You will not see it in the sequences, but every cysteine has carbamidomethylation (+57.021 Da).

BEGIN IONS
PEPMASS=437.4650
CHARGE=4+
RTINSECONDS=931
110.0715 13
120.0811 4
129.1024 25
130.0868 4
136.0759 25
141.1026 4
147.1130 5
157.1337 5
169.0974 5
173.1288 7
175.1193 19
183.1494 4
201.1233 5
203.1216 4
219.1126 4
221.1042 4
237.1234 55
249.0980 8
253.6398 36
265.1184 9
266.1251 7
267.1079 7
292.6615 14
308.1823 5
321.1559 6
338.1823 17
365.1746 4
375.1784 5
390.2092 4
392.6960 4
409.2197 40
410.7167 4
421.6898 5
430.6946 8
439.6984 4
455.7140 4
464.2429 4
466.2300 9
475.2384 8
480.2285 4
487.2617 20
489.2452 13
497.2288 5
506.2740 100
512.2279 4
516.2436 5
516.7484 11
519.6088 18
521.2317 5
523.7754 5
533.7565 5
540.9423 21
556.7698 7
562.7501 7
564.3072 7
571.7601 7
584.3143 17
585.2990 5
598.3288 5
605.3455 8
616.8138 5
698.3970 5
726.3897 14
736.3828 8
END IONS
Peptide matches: {"TYEHQHSKMVPAYR": "very strong, 99%"}
Monoisotopic mass: 1745.8308 Da | Precursor mass error: +0.1 ppm | Matched intensity: 56% | Order taken from the database: T1-Y2, E3-K8
Marked peaks: 175.1193 = y1; 338.1823 = y2; 409.2197 = y3; 506.2740 = y4; 253.6398 = y4^2+; 605.3455 = y5; 736.3828 = y6; 265.1184 = b2; 571.7601 = b9^2+; 321.1559 = y2-17; 489.2452 = y4-17; 497.2288 = b8-18^2+; 562.7501 = b9-18^2+; 237.1234 = a2; 141.1026 = PA-28 internal; 169.0974 = PA internal; 249.0980 = EH-18 internal; 266.1251 = HQ internal; 267.1079 = EH internal; 110.0715 = imm H; 136.0759 = imm Y

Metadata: The fragmentation method was HCD. The sample consists of synthetic peptides.